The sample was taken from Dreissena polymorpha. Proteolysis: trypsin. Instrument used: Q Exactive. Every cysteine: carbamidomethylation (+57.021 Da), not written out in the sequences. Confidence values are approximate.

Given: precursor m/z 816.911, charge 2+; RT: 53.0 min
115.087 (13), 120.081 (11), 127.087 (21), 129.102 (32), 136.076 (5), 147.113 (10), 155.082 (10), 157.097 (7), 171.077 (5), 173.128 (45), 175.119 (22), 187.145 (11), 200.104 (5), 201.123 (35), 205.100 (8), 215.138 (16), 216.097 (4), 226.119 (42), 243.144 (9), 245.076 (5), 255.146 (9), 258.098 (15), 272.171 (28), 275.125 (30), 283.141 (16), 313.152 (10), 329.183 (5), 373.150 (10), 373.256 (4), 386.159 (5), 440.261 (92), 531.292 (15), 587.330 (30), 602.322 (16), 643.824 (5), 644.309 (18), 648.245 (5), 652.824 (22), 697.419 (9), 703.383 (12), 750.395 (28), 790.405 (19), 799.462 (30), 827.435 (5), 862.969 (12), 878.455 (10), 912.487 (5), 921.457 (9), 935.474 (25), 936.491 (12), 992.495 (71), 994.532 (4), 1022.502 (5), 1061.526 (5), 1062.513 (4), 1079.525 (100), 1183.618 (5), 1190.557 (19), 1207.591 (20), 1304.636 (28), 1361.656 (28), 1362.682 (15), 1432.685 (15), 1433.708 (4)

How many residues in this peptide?
It contains 16 residues.

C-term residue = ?
That is arginine (R).

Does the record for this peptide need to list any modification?
Modifications to report: none.

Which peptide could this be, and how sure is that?
SLAGPQSGGQYFPAPR, secure

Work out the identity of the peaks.
1079.53 = y_10, 440.26 = y_4, 992.50 = y_9, 173.13 = a_2, 226.12 = internal PQ, 201.12 = b_2, 587.33 = y_5, 750.40 = y_6, 272.17 = y_2, 1361.66 = b_14, 1304.64 = y_12, 935.47 = y_8, 652.82 = y_12(2+), 175.12 = y_1, 127.09 = internal GP-CO, 1207.59 = y_11, 1190.56 = y_11-NH3, 644.31 = y_12-NH3(2+), 283.14 = internal GPQ, 1432.69 = y_14, 120.08 = imm F, 878.46 = y_7, 155.08 = internal GP, 313.15 = internal PQS, 255.15 = y_2-NH3, 136.08 = imm Y, 643.82 = y_12-H2O(2+), 1061.53 = y_10-H2O, 329.18 = b_4, 1062.51 = y_10-NH3, 216.10 = internal QS

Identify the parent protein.
K Homology domain-containing protein (DPMN_139312, A0A9D4G8X1), residues 131 to 146.

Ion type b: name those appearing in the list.
b2, b4 and b14.

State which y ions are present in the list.
y1, y2, y4, y5, y6, y7, y8, y9, y10, y11, y12 and y14.